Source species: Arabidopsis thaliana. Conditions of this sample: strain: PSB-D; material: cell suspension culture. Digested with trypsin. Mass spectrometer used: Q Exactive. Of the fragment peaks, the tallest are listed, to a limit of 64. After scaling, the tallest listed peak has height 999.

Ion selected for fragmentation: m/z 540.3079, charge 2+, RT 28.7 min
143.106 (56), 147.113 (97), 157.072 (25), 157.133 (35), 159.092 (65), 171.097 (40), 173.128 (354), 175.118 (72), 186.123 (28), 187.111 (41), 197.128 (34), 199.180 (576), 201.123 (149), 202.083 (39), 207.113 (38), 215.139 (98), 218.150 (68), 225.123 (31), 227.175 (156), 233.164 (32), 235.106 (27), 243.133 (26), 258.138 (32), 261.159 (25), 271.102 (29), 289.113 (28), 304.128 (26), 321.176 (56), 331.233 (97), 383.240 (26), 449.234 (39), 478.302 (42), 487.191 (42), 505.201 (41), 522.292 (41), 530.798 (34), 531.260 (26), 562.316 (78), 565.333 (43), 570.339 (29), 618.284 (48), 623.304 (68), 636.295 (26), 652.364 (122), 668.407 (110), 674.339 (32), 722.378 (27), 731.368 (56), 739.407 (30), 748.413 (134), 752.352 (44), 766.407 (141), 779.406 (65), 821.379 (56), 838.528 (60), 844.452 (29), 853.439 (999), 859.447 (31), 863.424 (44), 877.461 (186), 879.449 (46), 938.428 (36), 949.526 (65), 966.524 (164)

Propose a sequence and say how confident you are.
LLSNSSFLAK, 99%

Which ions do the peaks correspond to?
y8	853.439
a2	199.180
y9	966.524
b2	227.175
y2-NH3	201.123
y7	766.407
y6	652.364
y3	331.233
y1	147.113
y2	218.150
b7-H2O	731.368
y5	565.333
y4	478.302
int(SN)	202.083
int(SF-CO)	207.113
int(FL-CO)	233.164
int(SNS-H2O)	271.102
b8-H2O	844.452
int(SNS)	289.113
int(SF)	235.106
int(FL)	261.159